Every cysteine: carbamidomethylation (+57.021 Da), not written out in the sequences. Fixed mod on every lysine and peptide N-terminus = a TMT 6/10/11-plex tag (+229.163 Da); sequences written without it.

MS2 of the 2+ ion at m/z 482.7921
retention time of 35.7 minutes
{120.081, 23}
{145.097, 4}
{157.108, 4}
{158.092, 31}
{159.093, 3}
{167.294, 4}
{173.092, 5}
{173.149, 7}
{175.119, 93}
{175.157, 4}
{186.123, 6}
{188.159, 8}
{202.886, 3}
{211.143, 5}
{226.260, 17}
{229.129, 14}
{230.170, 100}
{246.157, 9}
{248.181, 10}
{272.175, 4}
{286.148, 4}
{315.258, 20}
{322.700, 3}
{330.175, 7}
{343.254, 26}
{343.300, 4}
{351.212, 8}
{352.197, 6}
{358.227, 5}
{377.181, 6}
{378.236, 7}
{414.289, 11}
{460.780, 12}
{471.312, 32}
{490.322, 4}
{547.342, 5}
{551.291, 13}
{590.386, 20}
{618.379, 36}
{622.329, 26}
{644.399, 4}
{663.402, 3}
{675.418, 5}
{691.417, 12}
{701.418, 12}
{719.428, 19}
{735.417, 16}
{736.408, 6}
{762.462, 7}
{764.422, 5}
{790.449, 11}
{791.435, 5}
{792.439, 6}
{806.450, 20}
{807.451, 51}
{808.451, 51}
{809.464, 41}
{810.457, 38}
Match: LAGFTAR
Confidence: 0.99
Modifications: only the fixed ones
Elemental formula: C41[13C]4H74N11[15N]O11
Theoretical neutral mass: 963.5705 Da
Precursor error: -0.8 ppm
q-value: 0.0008
Source protein: ATP-binding cassette sub-family D member 3 (ABCD3, P28288)
Position in protein: 384-390
Measured neutral mass: 963.570 Da
Peaks accounted for: imm F at 120.081 | TA-CO internal at 145.097 | y1-H2O at 157.108 | y1-NH3 at 158.092 | TA internal at 173.092 | y1 at 175.119 | y2-NH3 at 229.129 | cleaved tag at 230.170 | y2 at 246.157 | a1 at 315.258 | y3-NH3 at 330.175 | b1 at 343.254 | AGFT internal at 377.181 | b2 at 414.289 | b3 at 471.312 | y5 at 551.291 | a4 at 590.386 | b4 at 618.379 | y6 at 622.329 | b5-H2O at 701.418 | b5 at 719.428

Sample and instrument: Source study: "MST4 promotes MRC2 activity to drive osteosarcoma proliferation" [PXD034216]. Biological source: Homo sapiens. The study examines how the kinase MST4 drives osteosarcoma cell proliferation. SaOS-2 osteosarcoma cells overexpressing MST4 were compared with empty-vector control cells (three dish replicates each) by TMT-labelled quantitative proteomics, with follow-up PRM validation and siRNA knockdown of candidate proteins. Experimental condition: strain: SaOS-2; material: osteosarcoma cells; tmt mix: MST4 overexpression and empty vector control, three replicates each. The protease used was trypsin. Setup: Orbitrap Fusion, HCD.